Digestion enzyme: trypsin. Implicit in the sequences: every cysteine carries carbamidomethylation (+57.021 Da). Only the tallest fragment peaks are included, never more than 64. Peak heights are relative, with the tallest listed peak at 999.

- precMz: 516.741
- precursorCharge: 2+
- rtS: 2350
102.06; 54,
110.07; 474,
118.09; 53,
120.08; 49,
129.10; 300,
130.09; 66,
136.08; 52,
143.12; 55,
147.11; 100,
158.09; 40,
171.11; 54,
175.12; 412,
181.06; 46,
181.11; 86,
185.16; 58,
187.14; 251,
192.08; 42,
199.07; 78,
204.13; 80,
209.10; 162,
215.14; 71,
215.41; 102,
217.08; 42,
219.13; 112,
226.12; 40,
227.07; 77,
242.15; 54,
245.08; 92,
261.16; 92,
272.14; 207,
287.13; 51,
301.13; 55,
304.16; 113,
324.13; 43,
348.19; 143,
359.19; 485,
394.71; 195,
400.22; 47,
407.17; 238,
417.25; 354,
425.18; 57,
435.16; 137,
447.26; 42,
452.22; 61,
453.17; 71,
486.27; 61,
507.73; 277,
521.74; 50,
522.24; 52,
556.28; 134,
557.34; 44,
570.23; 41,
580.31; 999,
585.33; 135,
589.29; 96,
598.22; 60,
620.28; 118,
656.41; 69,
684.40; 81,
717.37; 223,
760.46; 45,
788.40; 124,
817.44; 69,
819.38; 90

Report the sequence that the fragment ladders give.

The precursor m/z of 516.741 at charge 2+ translates to a neutral mass of 1031.467 Da.

y series read C-terminus first; origin at water plus a proton (19.018):
y1 175.12: +156.10 = R
y2 304.16: +129.04 = E
y3 417.25: +113.09 = L/I
y4 580.31: +163.06 = Y
y5 717.37: +137.06 = H
y6 788.40: +71.03 = A
Last y ion to MH+: 244.07 = a gap consistent with D + E, or M(+15.99) + P

Reading from the N-terminal end, the b series starts at a proton (1.007):
b2 245.08: +244.07 = a gap consistent with D + E, or M(+15.99) + P
b4 453.17: +208.09 = a gap consistent with A + H

Partial sequence: [gap 244.07]AHYLER. Read L as L or I.

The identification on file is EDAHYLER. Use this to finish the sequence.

The gap of 244.07 is ED, calculated 244.070.
Its calculated mass is 1031.467 Da, and the precursor gives 1031.467.

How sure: secure, 99%
Ion assignments:
- a1, 102.06
- Imm-H, 110.07
- Imm-Y, 136.08
- y1-NH3, 158.09
- y1, 175.12
- int(AH-CO), 181.11
- int(AH), 209.10
- a2, 217.08
- b2-H2O, 227.07
- b2, 245.08
- y2-NH3, 287.13
- int(HY), 301.13
- y2, 304.16
- int(DAH), 324.13
- y5^2, 359.19
- y6^2, 394.71
- y3-NH3, 400.22
- y3, 417.25
- a4, 425.18
- b4-H2O, 435.16
- y7^2, 452.22
- b4, 453.17
- parent-H2O^2, 507.73
- y4, 580.31
- b5-H2O, 598.22
- y5, 717.37
- y6, 788.40